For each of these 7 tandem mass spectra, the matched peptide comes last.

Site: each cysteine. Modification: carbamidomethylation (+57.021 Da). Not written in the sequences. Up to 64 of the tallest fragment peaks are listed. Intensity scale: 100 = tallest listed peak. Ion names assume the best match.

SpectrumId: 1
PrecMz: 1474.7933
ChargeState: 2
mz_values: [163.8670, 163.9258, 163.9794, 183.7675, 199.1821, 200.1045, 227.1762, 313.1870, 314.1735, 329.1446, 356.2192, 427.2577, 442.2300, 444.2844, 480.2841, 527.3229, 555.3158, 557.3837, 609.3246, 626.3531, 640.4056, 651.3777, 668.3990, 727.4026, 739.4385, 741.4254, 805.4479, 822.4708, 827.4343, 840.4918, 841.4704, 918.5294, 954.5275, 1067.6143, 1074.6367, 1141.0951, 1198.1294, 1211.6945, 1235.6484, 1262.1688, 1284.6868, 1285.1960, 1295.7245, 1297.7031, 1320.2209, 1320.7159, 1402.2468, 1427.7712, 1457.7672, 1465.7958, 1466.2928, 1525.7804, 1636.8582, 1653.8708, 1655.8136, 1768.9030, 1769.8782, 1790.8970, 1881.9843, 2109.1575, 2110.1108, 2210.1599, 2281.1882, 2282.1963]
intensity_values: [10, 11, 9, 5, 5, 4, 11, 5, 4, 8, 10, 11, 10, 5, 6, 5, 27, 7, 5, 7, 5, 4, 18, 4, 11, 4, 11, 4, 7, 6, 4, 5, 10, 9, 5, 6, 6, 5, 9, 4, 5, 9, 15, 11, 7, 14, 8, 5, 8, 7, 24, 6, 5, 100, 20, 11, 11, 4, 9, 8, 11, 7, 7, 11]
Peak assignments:
- 480.2841: y4
- 609.3246: y5 +E
- 805.4479: y7 +PV
- 918.5294: y8 +L
- 1074.6367: y9 +R
- 1211.6945: y10 +H
- 1427.7712: y12 +ES
- 1653.8708: y14 +PE
- 827.4343: y14^2
- 1768.9030: y15 +D
- 1881.9843: y16 +I
- 2210.1599: y20
- 2281.1882: y21 +A
- 1141.0951: y21^2
- 227.1762: b2 +LL
- 356.2192: b3 +E
- 427.2577: b4 +A
- 555.3158: b5 +Q
- 668.3990: b6 +I
- 739.4385: b7 +A
- 840.4918: b8 +T
- 954.5275: b10 +GG
- 1067.6143: b11 +I
- 1295.7245: b13 +ID
- 1284.6868: b24^2
- 1320.2209: b25^2 +A
- 1636.8582: y14-NH3
- 651.3777: b6-NH3
- 822.4708: b8-H2O
- 199.1821: a2
- 527.3229: a5
- 640.4056: a6
- 1465.7958: precursor-H2O^2
- 1466.2928: precursor-NH3^2
- 200.1045: int. AQ
- 313.1870: int. AQI
- 314.1735: int. LEA
- 329.1446: int. EAQ
- 442.2300: int. LEAQ
- 1285.1960: b24^2 M+1
- 1320.7159: b25^2 M+1
- 2282.1963: y21 M+1
Sequence: LLEAQIATGGIIDPEESHRLPVEVAYK
Confidence in the match: 99%
Alternative assignments: none
PTMs: none | Molecular formula: C132H214N34O42 | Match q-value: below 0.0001

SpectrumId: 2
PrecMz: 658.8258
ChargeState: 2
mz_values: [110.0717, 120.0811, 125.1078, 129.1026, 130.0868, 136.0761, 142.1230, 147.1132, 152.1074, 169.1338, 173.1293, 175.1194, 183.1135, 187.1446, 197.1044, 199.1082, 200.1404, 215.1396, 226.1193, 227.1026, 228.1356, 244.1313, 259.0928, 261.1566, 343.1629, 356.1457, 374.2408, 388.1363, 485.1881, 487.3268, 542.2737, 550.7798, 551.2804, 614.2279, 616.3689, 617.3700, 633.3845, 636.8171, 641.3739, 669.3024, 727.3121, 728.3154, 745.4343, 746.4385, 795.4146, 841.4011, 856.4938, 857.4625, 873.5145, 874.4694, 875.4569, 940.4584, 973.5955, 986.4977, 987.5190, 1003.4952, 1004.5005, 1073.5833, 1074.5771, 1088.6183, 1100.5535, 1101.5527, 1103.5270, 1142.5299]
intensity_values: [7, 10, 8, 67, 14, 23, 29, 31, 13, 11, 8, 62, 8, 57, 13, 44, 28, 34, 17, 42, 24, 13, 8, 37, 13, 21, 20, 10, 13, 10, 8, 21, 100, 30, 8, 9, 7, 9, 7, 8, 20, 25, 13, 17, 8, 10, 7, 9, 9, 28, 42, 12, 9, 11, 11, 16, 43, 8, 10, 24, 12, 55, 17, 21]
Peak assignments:
- 175.1194: y1 +R
- 669.3024: y5
- 940.4584: y8 +GTL
- 1103.5270: y9 +Y
- 795.4146: b7
- 1142.5299: b10 +TMD
- 197.1044: b2-NH3
- 120.0811: F immonium
- 136.0761: Y immonium
Sequence: GRYGTLFTMDR
Confidence in the match: 90%
Alternative assignments: none
PTMs: none | Molecular formula: C57H89N17O17S | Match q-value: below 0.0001

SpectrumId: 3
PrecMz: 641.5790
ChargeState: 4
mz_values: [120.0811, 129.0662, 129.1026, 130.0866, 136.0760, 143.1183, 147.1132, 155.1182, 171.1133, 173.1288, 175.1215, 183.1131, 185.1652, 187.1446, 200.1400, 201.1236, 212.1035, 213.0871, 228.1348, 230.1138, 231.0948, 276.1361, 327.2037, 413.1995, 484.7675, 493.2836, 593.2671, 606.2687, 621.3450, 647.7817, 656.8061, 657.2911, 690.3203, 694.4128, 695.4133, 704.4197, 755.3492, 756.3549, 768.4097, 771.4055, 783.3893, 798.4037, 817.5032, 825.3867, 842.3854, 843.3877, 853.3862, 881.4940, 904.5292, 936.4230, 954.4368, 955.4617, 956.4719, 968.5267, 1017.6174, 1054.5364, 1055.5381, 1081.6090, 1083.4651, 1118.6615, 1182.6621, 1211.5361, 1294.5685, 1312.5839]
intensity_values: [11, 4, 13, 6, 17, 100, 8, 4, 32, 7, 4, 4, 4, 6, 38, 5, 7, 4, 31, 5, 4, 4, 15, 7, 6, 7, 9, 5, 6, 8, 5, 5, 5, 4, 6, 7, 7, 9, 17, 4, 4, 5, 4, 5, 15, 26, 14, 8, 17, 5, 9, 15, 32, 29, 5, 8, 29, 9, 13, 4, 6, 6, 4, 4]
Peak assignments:
- 147.1132: y1 +K
- 493.2836: y4 +AM(ox)K
- 621.3450: y5 +Q
- 768.4097: y6 +F
- 881.4940: y7 +L
- 968.5267: y8 +S
- 484.7675: y8^2
- 1081.6090: y9 +I
- 1182.6621: y10 +T
- 171.1133: b2 +AV
- 129.1026: y1-H2O
- 130.0866: y1-NH3
- 904.5292: y8-CH4SO
- 1017.6174: y9-CH4SO
- 1118.6615: y10-CH4SO
- 143.1183: a2
- 173.1288: int. VT-CO
- 183.1131: int. VT-H2O
- 201.1236: int. VT
- 212.1035: int. QT-H2O
- 213.0871: int. DP
- 230.1138: int. QT
- 276.1361: int. FQ
- 120.0811: F immonium
- 136.0760: Y immonium
Sequence: AVTGYRDPYTEQTISLFQAM(ox)KK
Confidence in the match: 90%
Alternative assignments: none
PTMs: oxidation on M20 | Molecular formula: C114H179N29O36S | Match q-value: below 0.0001

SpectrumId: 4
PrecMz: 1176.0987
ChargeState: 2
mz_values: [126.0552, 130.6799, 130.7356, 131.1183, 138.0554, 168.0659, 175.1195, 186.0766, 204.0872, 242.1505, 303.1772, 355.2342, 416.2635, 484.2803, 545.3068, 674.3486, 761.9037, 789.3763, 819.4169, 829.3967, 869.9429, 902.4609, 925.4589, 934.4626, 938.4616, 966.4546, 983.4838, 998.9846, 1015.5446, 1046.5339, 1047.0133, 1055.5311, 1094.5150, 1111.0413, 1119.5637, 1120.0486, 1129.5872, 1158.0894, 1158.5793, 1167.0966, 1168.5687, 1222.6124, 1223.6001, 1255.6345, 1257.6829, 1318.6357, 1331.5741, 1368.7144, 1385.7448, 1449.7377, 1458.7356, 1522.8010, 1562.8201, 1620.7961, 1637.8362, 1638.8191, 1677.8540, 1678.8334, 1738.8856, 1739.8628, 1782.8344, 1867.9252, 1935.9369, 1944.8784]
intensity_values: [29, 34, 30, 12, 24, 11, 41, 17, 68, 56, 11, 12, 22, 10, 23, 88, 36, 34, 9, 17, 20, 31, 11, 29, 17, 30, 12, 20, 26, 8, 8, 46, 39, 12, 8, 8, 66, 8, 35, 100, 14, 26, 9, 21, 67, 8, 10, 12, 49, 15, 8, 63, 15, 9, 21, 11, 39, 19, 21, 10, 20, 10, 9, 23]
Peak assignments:
- 175.1195: y1 +R
- 303.1772: y2 +Q
- 416.2635: y3 +L
- 545.3068: y4 +E
- 674.3486: y5 +E
- 789.3763: y6 +D
- 902.4609: y7 +L
- 1015.5446: y8 +L
- 1129.5872: y9 +N
- 1257.6829: y10 +K
- 1385.7448: y11 +Q
- 1522.8010: y12 +H
- 761.9037: y12^2
- 1637.8362: y13 +D
- 819.4169: y13^2
- 1738.8856: y14 +T
- 869.9429: y14^2
- 1867.9252: y15 +E
- 934.4626: y15^2
- 998.9846: y16^2 +E
- 1055.5311: y17^2 +L
- 1119.5637: y18^2 +Q
- 242.1505: b2 +LQ
- 355.2342: b3 +L
- 484.2803: b4 +E
- 829.3967: b7 +ETD
- 966.4546: b8 +H
- 1094.5150: b9 +Q
- 1222.6124: b10 +K
- 1449.7377: b12 +NL
- 1562.8201: b13 +L
- 1677.8540: b14 +D
- 1935.9369: b16 +EE
- 1368.7144: y11-NH3
- 1620.7961: y13-NH3
- 925.4589: y15-H2O^2
- 1047.0133: y17-NH3^2
- 1111.0413: y18-NH3^2
- 1318.6357: b11-H2O
- 938.4616: a8
- 1167.0966: precursor-H2O^2
Sequence: LQLEETDHQKNLLDEELQR
Confidence in the match: 99%
Alternative assignments: none
PTMs: none | Molecular formula: C99H163N29O37 | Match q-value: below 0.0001

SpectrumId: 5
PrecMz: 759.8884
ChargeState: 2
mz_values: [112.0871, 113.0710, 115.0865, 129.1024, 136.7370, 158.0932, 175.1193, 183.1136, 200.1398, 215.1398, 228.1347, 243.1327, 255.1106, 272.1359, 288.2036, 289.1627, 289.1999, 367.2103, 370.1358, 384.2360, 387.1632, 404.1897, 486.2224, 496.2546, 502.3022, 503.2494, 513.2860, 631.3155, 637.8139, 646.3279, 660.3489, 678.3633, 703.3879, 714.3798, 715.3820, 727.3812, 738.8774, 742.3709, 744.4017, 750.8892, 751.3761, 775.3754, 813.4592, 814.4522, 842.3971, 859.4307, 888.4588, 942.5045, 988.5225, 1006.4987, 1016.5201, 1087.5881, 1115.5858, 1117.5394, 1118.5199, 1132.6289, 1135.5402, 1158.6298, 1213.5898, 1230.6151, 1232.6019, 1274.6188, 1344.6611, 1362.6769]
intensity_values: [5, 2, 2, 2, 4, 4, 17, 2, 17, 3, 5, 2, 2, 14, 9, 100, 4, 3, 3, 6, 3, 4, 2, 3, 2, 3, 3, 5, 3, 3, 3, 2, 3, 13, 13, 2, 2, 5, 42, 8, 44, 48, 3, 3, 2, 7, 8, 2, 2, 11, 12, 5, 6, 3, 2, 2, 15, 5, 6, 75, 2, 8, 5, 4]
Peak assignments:
- 175.1193: y1 +R
- 289.1627: y2 +N
- 404.1897: y3 +D
- 631.3155: y5 +QV
- 744.4017: y6 +L
- 859.4307: y7 +D
- 1006.4987: y8 +F
- 1135.5402: y9 +E
- 646.3279: y10^2 +R
- 228.1347: b2 +NL
- 384.2360: b3 +R
- 660.3489: b5 +EF
- 775.3754: b6 +D
- 888.4588: b7 +L
- 1016.5201: b8 +Q
- 1115.5858: b9 +V
- 1230.6151: b10 +D
- 1344.6611: b11 +N
- 158.0932: y1-NH3
- 272.1359: y2-NH3
- 387.1632: y3-NH3
- 727.3812: y6-NH3
- 842.3971: y7-NH3
- 1117.5394: y9-H2O
- 1118.5199: y9-NH3
- 1274.6188: y10-NH3
- 637.8139: y10-NH3^2
- 367.2103: b3-NH3
- 496.2546: b4-NH3
- 1213.5898: b10-NH3
- 200.1398: a2
- 988.5225: a8
- 1087.5881: a9
- 750.8892: precursor-H2O^2
- 751.3761: precursor-NH3^2
- 112.0871: R-NH3 immonium
Sequence: NLREFDLQVDNR
Confidence in the match: 99%
Alternative assignments: none
PTMs: none | Molecular formula: C64H103N21O22 | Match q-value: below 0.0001

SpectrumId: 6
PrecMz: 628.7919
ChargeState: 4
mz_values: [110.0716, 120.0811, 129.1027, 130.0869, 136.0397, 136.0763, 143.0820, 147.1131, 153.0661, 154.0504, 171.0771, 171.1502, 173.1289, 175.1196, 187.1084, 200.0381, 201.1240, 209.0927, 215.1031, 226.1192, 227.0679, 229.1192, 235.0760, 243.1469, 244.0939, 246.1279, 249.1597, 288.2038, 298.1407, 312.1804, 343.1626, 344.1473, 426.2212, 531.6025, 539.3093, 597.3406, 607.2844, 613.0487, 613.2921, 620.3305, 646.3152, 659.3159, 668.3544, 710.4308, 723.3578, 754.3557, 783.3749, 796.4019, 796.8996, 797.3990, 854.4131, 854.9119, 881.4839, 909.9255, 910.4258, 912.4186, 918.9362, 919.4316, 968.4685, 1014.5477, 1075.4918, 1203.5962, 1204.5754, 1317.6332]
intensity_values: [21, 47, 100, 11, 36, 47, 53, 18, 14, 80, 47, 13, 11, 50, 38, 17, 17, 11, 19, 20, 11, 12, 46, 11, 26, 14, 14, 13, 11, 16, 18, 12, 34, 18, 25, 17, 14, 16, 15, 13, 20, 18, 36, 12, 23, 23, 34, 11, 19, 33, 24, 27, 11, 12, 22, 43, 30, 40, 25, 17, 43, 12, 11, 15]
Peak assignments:
- 175.1196: y1 +R
- 312.1804: y2 +H
- 426.2212: y3 +N
- 539.3093: y4 +I
- 668.3544: y5 +E
- 783.3749: y6 +D
- 912.4186: y7 +E
- 1075.4918: y8 +Y
- 1203.5962: y9 +K
- 1317.6332: y10 +N
- 659.3159: y10^2
- 723.3578: y11^2 +K
- 796.8996: y12^2 +F
- 531.6025: y12^3
- 854.4131: y13^2 +D
- 918.9362: y14^2 +E
- 968.4685: y15^2 +V
- 235.0760: b2 +SM(ox)
- 909.9255: y14-H2O^2
- 910.4258: y14-NH3^2
- 171.0771: b2-CH4SO
- 187.1084: int. DV-CO
- 201.1240: int. VE-CO
- 215.1031: int. DV
- 229.1192: int. VE
- 243.1469: int. KN
- 244.0939: int. QD
- 343.1626: int. QDV
- 344.1473: int. VED
- 110.0716: H immonium
- 120.0811: F immonium
- 136.0763: Y immonium
- 797.3990: y12^2 M+1
- 854.9119: y13^2 M+1
- 919.4316: y14^2 M+1
Sequence: SM(ox)QDVVEDFKNKYEDEINHR
Confidence in the match: 99%
Alternative assignments: none
PTMs: oxidation on M2 | Molecular formula: C106H162N30O39S | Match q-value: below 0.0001

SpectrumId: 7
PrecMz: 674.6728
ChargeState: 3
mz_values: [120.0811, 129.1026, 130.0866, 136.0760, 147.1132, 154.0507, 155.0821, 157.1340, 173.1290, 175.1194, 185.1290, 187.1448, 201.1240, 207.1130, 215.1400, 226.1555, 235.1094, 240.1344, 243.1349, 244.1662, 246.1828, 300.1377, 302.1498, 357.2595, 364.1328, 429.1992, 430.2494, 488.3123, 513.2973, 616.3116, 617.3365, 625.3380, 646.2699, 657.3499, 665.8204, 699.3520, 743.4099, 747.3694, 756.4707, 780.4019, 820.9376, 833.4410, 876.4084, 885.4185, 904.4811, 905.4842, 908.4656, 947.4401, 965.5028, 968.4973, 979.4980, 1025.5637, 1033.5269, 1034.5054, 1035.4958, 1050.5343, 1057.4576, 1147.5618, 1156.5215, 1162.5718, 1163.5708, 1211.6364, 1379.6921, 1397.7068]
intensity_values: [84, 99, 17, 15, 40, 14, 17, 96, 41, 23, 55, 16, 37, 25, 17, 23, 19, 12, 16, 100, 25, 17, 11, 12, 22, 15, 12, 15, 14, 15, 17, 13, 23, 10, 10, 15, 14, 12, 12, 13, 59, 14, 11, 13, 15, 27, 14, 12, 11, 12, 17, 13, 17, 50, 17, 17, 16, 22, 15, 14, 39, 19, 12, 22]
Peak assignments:
- 147.1132: y1 +K
- 244.1662: y2 +P
- 756.4707: y7
- 1025.5637: y10 +GPD
- 1211.6364: y12 +GE
- 820.9376: y16^2
- 235.1094: b2 +FS
- 129.1026: y1-H2O
- 130.0866: y1-NH3
- 226.1555: y2-H2O
- 364.1328: b3-H2O
- 207.1130: a2
- 302.1498: int. PGF
- 430.2494: int. PGFK
- 616.3116: int. PGFKGE
- 120.0811: F immonium
Sequence: FSM(ox)PGFKGEGPDGDVKLPK
Confidence in the match: 90%
Alternative assignments: none
PTMs: oxidation on M3 | Molecular formula: C91H140N22O28S | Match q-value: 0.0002

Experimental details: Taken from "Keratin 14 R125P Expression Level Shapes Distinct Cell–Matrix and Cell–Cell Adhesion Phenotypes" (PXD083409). Species of origin: Homo sapiens. Sample conditions: material: integrin adhesion complexes from keratinocytes; time: 72 h culture; extract: DTBP-crosslinked integrin adhesion complex isolation, in-gel trypsin digestion. Proteins were digested with trypsin. Data were collected on Q Exactive HF.